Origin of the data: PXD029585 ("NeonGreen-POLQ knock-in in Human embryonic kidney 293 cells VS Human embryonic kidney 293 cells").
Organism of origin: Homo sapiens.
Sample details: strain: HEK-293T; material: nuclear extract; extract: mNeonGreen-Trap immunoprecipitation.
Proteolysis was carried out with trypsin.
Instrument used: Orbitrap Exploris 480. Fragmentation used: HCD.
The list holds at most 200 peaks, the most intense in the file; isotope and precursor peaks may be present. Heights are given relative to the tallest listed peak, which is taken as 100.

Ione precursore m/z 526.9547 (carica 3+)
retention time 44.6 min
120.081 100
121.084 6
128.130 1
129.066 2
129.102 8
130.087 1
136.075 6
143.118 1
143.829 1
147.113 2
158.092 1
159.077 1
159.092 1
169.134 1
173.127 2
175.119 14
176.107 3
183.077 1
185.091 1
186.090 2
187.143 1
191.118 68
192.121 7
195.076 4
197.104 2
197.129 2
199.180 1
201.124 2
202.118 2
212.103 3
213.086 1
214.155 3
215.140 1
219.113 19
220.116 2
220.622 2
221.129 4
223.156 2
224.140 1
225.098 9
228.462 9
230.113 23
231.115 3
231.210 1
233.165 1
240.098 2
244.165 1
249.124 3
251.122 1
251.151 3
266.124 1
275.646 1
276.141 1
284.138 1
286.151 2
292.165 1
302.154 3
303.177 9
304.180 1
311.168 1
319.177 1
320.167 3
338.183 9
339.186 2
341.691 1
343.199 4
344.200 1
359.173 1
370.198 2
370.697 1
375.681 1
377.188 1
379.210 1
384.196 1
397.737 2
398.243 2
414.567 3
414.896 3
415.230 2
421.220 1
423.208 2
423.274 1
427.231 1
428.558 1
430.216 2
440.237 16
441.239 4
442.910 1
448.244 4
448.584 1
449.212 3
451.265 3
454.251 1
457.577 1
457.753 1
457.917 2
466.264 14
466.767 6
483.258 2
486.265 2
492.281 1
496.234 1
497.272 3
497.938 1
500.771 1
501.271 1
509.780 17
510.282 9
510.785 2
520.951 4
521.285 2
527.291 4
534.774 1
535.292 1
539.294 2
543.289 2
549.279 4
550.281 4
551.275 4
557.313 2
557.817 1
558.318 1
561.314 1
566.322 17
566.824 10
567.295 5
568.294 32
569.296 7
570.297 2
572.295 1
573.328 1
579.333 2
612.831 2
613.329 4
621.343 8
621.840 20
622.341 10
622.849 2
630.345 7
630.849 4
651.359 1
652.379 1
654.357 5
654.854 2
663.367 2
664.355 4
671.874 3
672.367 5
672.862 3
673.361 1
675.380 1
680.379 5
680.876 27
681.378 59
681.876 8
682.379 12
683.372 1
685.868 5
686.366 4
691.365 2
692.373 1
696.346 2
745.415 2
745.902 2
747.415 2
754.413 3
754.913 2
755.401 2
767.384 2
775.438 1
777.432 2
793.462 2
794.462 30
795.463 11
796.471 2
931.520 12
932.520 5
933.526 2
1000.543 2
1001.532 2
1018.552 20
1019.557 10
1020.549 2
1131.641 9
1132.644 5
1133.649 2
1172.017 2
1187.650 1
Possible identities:
1. AFTQLSHLIQHQR, probability 0.99
Modified residues: none | Error: -0.2 ppm | Matched intensity: 79% | Species: Homo sapiens | Order not shown by the fragments: none
Explained peaks:
ion	m/z
imm(F)	120.081
a2	191.118
y5	681.378
y4	568.294
y6	794.462
y11²⁺	680.876
internal-TQ	230.113
y10-NH3²⁺	621.840
y8	1018.552
b2	219.113
y9²⁺	566.322
y8²⁺	509.780
y3	440.237
y1	175.119
y7²⁺	466.264
y5 13C	682.379
y7	931.520
y6 13C	795.463
y9²⁺ 13C	566.824
y8 13C	1019.557
y10-NH3²⁺ 13C	622.341
y8²⁺ 13C	510.282
y9	1131.641
internal-LSH	338.183
internal-SH	225.098
y2	303.177
y10-H2O²⁺	621.343
y4 13C	569.296
a2 13C	192.121
y10²⁺	630.345
y7²⁺ 13C	466.767
imm(F) 13C	121.084
y11-NH3²⁺	672.367
y7 13C	932.520
y9 13C	1132.644
internal-TQL	343.199
y4-H2O	550.281
precursor-H2O³⁺	520.951
y3 13C	441.239
internal-FT-CO	221.129
y5-NH3	664.355
y10²⁺ 13C	630.849
internal-LSHL	451.265
internal-FT	249.124
internal-TQ 13C	231.115
y11-H2O²⁺	671.874
internal-HL	251.151
y11-NH3²⁺ 13C	672.862
y12²⁺	754.413
internal-TQ-H2O	212.103
b3-H2O	302.154
y6²⁺	397.737
y12-NH3²⁺	745.902
y7 13C2	933.526
internal-TQ-CO	202.118
internal-HL-CO	223.156
y12²⁺ 13C	754.913
b7-H2O	767.384
y6 13C2	796.471
y6-NH3	777.432
y8-NH3	1001.532
precursor-H2O³⁺ 13C	521.285
y9 13C2	1133.649
y3²⁺	220.622
y10-NH3²⁺ 13C2	622.849
y6²⁺ 13C	398.243
y8-H2O	1000.543
y8²⁺ 13C2	510.785
y9-H2O²⁺	557.313
internal-LS-CO	173.127
y2-NH3	286.151
y4 13C2	570.297
internal-LSH 13C	339.186
internal-LS	201.124
b2 13C	220.116
y3-NH3	423.208
internal-SH-CO	197.104
b5-H2O	543.289
y2 13C	304.180
b7-H2O²⁺	384.196
y9-H2O²⁺ 13C	557.817
y1-NH3	158.092
y11-NH3²⁺ 13C2	673.361
internal-QH	266.124
y7-NH3²⁺	457.753
y8-NH3²⁺	501.271
y9-H2O²⁺ 13C2	558.318
y8-H2O²⁺	500.771
y11³⁺	454.251
a3	292.165
y4-NH3²⁺	276.141
internal-TQL 13C	344.200
internal-IQH	379.210